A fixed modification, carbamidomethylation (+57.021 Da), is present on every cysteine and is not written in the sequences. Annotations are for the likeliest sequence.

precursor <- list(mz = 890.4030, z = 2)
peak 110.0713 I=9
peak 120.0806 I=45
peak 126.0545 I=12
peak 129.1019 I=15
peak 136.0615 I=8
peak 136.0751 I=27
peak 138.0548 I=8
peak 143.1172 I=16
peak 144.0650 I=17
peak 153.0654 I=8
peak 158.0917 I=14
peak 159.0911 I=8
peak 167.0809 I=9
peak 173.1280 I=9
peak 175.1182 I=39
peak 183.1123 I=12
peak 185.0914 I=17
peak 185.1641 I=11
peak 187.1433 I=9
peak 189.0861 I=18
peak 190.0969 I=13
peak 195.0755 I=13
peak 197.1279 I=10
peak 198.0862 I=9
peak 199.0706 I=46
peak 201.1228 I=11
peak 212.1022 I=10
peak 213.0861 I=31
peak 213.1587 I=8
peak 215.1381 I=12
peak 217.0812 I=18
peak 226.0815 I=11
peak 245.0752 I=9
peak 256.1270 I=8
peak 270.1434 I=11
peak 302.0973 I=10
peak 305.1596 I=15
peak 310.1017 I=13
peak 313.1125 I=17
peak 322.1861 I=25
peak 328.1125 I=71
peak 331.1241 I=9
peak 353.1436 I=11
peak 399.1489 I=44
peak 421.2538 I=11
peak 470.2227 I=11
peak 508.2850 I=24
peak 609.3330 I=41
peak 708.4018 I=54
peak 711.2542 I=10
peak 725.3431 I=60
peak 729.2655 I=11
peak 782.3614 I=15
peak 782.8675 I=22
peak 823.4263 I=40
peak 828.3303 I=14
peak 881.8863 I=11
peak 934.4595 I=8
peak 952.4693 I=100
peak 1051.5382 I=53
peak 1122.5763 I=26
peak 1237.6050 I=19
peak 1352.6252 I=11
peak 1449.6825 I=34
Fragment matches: 952.4693 is y8, 328.1125 is PDD internal, 725.3431 is y13²⁺, 708.4018 is y6, 1051.5382 is y9, 199.0706 is b2-H2O, 120.0806 is imm(F), 399.1489 is PDDA internal, 609.3330 is y5, 823.4263 is y7, 175.1182 is y1, 1449.6825 is y13, 213.0861 is PD internal, 1122.5763 is y10, 322.1861 is y2, 508.2850 is y4, 782.8675 is y14²⁺+i, 1237.6050 is y11, 217.0812 is b2, 189.0861 is a2, 313.1125 is b3-H2O, 185.0914 is PD-CO internal, 305.1596 is y2-NH3, 782.3614 is y14²⁺, 158.0917 is y1-NH3, 828.3303 is b8, 183.1123 is VT-H2O internal, 881.8863 is precursor-NH3²⁺, 421.2538 is y3, 729.2655 is b7, 201.1228 is VT internal, 1352.6252 is y12, 212.1022 is NP internal, 302.0973 is DDA internal, 711.2542 is b7-H2O, 245.0752 is ED internal, 331.1241 is b3, 173.1280 is VT-CO internal, 934.4595 is y8-H2O
Possible sequences:
* DTNPDDAVEDVTSVFR (0.99)
PTMs: none; Monoisotopic mass: 1778.7959 Da; Mass error: -2.5 ppm; Explained intensity: 78%; Cleavages seen: 14 of 15; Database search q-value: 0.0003; Source protein: Dynein heavy chain, cytoplasmic (Bma-dhc-1, A0A1P6C721); Location: 79-94

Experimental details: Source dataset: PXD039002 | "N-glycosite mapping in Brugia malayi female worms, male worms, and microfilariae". Taxonomy: Brugia malayi. The digest was prepared with trypsin. Measured on Q Exactive (HCD).